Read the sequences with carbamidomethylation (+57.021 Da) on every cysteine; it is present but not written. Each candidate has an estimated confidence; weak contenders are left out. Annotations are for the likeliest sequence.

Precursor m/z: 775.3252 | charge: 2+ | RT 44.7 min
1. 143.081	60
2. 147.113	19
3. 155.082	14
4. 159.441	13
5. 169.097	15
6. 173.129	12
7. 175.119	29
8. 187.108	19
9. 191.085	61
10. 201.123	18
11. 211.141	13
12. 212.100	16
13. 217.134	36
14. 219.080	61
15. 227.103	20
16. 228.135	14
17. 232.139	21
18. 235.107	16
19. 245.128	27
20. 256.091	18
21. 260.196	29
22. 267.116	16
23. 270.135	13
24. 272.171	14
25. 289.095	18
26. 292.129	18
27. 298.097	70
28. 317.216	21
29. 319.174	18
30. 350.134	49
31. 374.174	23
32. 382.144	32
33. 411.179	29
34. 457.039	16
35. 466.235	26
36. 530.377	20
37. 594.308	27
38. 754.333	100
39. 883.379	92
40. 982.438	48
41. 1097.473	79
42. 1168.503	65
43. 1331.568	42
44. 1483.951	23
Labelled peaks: 175.119 -> y1 | 232.139 -> y2 | 319.174 -> y3 | 466.235 -> y4 | 594.308 -> y5 | 754.333 -> y6 | 883.379 -> y7 | 982.438 -> y8 | 1097.473 -> y9 | 1168.503 -> y10 | 1331.568 -> y11 | 219.080 -> b2 | 382.144 -> b3 | 191.085 -> a2 | 235.107 -> int. YA | 289.095 -> int. CQ | 292.129 -> int. FSG | 350.134 -> int. YAD
Best candidate: SMYADVECQFSGR - 0.99
Modifications: only the fixed ones
Molecular formula: C64H96N18O23S2
Calculated monoisotopic mass: 1548.6337 Da
Precursor error: +1.4 ppm
Explained intensity: 58%
Cleavages seen: 11 of 12
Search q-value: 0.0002
Protein: Acetyl-CoA carboxylase (MMYC01_204157, A0A175W6D6)
Protein positions: 935-947
Neutral mass: 1548.636 Da
Stretches of unproven order: S1-M2

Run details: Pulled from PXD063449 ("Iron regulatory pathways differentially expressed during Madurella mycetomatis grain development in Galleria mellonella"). Material from Madurella mycetomatis was analysed. The sample: strain: MM55; material: mycelia; treatment: iron limitation; time: 7 days; medium: iron-deplete yeast nitrogen base with glucose and glutamine, pH 6.5; extract: SDS lysate, FASP tryptic digest. enzyme=trypsin. The measurements used Q Exactive as the mass spectrometer and HCD for fragmentation.